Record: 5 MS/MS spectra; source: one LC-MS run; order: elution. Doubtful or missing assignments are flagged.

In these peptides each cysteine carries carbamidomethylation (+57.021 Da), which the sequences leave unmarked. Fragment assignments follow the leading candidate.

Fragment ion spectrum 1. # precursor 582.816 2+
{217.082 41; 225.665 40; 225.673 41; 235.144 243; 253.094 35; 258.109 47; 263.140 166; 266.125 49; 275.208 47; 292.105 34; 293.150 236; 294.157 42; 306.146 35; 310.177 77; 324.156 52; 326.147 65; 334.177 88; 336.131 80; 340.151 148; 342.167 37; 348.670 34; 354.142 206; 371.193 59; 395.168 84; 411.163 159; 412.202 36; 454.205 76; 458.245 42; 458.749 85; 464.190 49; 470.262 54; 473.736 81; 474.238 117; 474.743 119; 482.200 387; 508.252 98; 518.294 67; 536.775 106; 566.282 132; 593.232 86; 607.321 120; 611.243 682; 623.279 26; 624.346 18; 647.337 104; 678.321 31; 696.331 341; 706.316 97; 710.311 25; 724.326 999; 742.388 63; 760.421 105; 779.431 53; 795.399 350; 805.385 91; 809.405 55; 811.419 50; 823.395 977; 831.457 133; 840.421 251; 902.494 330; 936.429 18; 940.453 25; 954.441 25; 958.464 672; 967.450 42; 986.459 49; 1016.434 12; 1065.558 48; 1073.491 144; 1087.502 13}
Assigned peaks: none
Peptide: no peptide assigned

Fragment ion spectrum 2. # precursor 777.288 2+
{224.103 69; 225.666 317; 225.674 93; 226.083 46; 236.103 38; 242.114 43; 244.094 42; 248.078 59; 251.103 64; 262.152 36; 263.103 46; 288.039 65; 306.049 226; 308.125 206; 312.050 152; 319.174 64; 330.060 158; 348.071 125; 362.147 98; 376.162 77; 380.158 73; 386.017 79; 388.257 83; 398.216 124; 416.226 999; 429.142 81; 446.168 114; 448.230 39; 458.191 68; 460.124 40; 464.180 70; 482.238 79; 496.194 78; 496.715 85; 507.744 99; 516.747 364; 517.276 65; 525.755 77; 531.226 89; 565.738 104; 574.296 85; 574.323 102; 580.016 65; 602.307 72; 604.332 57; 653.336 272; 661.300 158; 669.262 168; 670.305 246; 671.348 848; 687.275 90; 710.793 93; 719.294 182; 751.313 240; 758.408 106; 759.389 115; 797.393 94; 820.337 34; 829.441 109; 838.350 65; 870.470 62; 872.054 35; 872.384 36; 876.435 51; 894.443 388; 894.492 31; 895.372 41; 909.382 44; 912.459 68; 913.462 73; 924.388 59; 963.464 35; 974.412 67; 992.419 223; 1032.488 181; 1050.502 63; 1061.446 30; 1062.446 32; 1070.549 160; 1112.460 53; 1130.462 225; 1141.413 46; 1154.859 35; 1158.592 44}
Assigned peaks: y2 +SR at 262.152, y3 +G at 319.174, y4 +P at 416.226, y5 +T at 517.276, y6 +G at 574.296, y7 +P at 671.348, y8 +S[Phospho] at 838.350, y9 +G at 895.372, y10 +P at 992.419, y10^2 at 496.715, b3 +SGY at 308.125, y4-18 at 398.216, y7-18 at 653.336, y8-18 at 820.337, y9-98 at 797.393, y10-98 at 894.443, y10-18 at 974.412, y11-98 at 1061.446, y11-18 at 1141.413, y11-98^2 at 531.226, b5-98 at 464.180, internal-PGS-18 at 224.103, internal-PGS at 242.114, y11-98 iso1 at 1062.446
Peptide: SGYSS[Phospho]PGS[Phospho]PGTPGSR (very likely, 95%)
Formula: C57H90N18O29P2

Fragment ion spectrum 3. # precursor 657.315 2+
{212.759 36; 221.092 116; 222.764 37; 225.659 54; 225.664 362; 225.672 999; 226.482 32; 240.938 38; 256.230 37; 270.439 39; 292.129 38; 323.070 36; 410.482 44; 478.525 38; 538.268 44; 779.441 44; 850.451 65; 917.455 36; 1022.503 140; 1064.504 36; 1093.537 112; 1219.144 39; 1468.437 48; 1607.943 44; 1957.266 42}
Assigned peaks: y8 at 850.451, y10 +GD at 1022.503, y11 +A at 1093.537, b2 +GY at 221.092, b3 +A at 292.129, y11-18^2 at 538.268
Peptide: GYAGDTATTSEIK (very likely, 85%)
Formula: C55H88N14O23

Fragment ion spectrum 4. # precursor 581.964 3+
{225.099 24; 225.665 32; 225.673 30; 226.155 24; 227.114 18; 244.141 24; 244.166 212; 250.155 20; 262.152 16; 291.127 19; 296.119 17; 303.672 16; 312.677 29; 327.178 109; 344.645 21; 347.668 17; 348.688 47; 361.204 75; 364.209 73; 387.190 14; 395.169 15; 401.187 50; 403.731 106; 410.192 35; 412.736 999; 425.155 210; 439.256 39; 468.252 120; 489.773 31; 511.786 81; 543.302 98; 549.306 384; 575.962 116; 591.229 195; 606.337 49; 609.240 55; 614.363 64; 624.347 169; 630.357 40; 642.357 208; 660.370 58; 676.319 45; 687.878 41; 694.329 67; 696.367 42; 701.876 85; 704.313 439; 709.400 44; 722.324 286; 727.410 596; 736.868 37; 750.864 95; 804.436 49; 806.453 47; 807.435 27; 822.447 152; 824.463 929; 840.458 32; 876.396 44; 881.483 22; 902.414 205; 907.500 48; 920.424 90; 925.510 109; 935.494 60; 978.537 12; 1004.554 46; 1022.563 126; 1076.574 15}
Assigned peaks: y2 +PK at 244.166, y5 +TRE at 630.357, y6 +P at 727.410, y6^2 at 364.209, y7 +P at 824.463, y7^2 at 412.736, y8 +T at 925.510, y9 +P at 1022.563, y9^2 at 511.786, y12^2 +PSL at 660.370, b2 +SR at 244.141, b3 +T[Phospho] at 425.155, b5 +PS at 609.240, b6 +L at 722.324, b7^2 +P at 410.192, b8 +T at 920.424, b13^2 at 750.864, y2-18 at 226.155, y6-18 at 709.400, y7-18 at 806.453, y7-17 at 807.435, y7-18^2 at 403.731, y8-18 at 907.500, y9-18 at 1004.554, b2-17 at 227.114, b3-98 at 327.178, b5-18 at 591.229, b5-18^2 at 296.119, b6-98 at 624.347, b6-18 at 704.313, b6-98^2 at 312.677, b7-98^2 at 361.204, b7-18^2 at 401.187, b8-98 at 822.447, b8-18 at 902.414, b13-98^2 at 701.876, a6 at 694.329, parent-98^3 at 549.306, parent-18^3 at 575.962
Peptide: SRT[Phospho]PSLPTPPTREPK (very likely, 95%)
Formula: C72H123N22O26P

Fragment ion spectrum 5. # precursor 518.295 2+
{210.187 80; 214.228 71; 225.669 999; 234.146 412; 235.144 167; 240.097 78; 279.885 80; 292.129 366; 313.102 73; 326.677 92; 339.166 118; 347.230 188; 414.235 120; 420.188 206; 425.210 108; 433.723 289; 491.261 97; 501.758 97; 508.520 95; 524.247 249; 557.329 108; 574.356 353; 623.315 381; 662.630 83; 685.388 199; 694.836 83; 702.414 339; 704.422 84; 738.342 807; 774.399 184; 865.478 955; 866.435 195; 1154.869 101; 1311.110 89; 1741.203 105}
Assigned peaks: y2 +SK at 234.146, y3 +I at 347.230, y5 +QV at 574.356, y6 +Q at 702.414, y7 +Y at 865.478, y5-17 at 557.329, y6-17 at 685.388, internal-YQQ at 420.188
Peptide: AVYQQVISK (very likely, 95%)
Formula: C47H78N12O14

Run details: Digestion: trypsin. MS instrument: Orbitrap Exploris 480 | fragmentation: HCD.